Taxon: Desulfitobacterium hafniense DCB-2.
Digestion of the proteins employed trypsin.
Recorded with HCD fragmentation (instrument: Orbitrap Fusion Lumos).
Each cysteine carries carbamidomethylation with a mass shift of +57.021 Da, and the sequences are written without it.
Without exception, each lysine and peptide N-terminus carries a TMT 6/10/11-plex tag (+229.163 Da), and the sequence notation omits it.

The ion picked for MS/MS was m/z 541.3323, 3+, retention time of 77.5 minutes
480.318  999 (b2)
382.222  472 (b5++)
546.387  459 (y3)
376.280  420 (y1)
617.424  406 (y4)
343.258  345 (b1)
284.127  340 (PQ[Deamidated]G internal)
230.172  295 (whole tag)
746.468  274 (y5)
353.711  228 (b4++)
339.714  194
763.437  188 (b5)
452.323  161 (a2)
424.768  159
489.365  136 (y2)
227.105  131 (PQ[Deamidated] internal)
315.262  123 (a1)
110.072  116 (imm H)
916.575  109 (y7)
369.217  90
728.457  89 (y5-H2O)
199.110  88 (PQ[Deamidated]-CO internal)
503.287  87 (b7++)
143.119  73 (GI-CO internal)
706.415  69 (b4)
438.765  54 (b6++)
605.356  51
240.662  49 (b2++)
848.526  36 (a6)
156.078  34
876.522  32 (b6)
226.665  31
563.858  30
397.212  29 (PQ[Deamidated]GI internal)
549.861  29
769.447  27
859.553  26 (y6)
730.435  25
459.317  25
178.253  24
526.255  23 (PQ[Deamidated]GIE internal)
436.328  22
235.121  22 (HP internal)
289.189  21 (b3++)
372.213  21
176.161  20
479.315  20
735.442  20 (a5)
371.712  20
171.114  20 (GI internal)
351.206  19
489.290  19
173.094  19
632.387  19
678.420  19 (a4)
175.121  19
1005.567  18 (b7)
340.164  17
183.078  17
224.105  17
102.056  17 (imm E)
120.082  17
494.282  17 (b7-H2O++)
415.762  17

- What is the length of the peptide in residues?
  Length: 11 residues.

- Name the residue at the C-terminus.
  Lysine [K].

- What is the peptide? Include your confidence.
  IHPQ[Deamidated]GIEAGLK
Conf.: 0.99

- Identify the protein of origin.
  Precorrin-8X methylmutase CbiC/CobH (Dhaf_1303, B8G241), residues 53 to 63.

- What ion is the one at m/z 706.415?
  Peak at m/z 706.415, assigned b4: the first 4 residues (IHPQ), charge 1+.